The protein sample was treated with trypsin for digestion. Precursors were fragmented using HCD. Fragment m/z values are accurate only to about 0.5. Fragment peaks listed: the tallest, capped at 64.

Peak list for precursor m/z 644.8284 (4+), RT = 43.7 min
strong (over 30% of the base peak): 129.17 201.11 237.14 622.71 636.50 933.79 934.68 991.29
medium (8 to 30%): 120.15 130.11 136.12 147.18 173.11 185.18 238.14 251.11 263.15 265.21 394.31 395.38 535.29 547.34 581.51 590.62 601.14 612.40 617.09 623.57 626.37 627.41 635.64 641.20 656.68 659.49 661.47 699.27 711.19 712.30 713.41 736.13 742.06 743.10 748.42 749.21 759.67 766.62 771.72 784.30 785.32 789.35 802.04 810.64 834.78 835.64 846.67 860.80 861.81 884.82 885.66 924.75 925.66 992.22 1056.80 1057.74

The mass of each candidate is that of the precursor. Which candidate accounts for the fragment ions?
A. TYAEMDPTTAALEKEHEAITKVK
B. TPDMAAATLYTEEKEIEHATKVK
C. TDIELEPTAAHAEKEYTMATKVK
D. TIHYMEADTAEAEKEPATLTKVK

Which one? A, TYAEMDPTTAALEKEHEAITKVK. How many b and y ions does each candidate match? 22 for A, 9 for B, 5 for C and 8 for D.

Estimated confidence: 0.99
Peak labels: y1-H2O = 129.17, imm(Y) = 136.12, y1 = 147.18, a2 = 237.14, b2 = 265.21, y16³⁺ = 590.62, y17³⁺ = 622.71, y11²⁺ = 656.68, y6 = 659.49, b6 = 711.19, y13²⁺ = 748.42, y14²⁺ = 784.30, y15²⁺ = 834.78, y17²⁺ = 933.79, y18²⁺ = 991.29, y19²⁺ = 1056.80